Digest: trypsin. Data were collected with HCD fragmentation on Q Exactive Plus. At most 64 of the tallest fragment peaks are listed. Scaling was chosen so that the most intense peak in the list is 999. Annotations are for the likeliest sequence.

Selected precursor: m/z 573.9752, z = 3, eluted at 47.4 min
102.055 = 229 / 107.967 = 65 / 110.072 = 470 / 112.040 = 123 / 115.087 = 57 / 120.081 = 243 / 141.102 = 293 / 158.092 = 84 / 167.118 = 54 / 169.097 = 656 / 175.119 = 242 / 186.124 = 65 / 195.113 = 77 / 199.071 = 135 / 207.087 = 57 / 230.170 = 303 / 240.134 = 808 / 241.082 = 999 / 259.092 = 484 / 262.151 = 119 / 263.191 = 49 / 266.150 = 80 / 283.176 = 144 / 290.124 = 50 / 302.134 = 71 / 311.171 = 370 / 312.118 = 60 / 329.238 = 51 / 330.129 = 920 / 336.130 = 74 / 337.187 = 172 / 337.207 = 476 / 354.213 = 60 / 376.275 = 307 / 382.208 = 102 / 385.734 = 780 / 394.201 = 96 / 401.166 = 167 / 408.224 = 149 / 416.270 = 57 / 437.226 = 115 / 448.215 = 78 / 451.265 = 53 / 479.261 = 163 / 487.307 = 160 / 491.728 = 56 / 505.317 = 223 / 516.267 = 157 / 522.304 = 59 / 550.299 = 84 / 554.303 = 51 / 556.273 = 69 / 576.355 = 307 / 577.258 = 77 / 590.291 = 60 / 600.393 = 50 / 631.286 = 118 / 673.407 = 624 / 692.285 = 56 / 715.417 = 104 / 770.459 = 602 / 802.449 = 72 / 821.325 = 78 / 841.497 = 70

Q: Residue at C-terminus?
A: Lysine, symbol K.

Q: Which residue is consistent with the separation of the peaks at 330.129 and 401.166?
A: A gap of 71.037 fits alanine (A), residue mass 71.037.

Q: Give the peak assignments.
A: 102.06: a1, 141.10: internal AP-CO, 167.12: internal PP-CO, 169.10: internal AP, 195.11: internal PP, 230.17: cleaved tag, 240.13: internal AAP, 241.08: b2-H2O, 259.09: b2, 266.15: internal APP, 302.13: a3, 311.17: internal AAPA, 312.12: b3-H2O, 330.13: b3, 337.19: internal PAAP, 337.21: y4 2+, 376.28: y1, 385.73: y5 2+, 401.17: b4, 408.22: internal PAAPA, 479.26: internal PAAPAA, 487.31: y2-H2O, 505.32: y2, 576.36: y3, 673.41: y4, 770.46: y5, 841.50: y6

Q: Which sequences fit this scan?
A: [Acetyl]-SEAAPAAPAAAPPAEK[TMT6plex] 99%

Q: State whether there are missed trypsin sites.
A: The peptide contains none.

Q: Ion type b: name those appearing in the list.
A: b2, b3 and b4.

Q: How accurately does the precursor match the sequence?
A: From the calculated m/z, 573.9753, an error of -0.3 ppm follows.